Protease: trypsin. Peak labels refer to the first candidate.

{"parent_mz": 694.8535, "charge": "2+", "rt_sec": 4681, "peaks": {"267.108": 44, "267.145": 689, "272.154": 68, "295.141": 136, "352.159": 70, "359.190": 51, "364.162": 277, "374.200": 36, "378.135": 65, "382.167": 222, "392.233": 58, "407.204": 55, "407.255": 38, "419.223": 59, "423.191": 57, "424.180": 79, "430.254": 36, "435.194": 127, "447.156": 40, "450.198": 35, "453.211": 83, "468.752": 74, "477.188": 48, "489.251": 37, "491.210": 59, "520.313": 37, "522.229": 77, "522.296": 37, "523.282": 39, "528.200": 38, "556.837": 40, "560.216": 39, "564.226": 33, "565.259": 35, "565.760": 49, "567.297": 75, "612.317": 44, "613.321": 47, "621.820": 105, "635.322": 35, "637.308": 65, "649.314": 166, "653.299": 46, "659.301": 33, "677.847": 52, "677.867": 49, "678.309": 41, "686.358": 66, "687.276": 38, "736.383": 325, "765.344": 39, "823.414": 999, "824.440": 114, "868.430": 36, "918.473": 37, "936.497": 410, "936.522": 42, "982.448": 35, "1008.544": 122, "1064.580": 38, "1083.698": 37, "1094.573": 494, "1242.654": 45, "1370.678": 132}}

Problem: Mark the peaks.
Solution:
522.296,y_4
637.308,y_5 +D
736.383,y_6 +V
823.414,y_7 +S
936.497,y_8 +L
468.752,y_8(2+)
1094.573,y_10 +SA
295.141,b_2 +FF
453.211,b_4 +SA
982.448,b_9
612.317,y_11-18(2+)
364.162,b_3-18
435.194,b_4-18
635.322,b_6-18
267.145,a_2
359.190,internal-SALS
419.223,internal-FSAL
491.210,internal-DDFI

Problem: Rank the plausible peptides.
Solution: FFSALSVDDFIK [0.99]

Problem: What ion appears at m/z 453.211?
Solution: What appears at m/z 453.211 is b_4, namely the first 4 residues (FFSA), charge 1+.

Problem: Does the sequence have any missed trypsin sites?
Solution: No.

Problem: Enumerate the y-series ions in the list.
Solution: y4, y5, y6, y7, y8 and y10.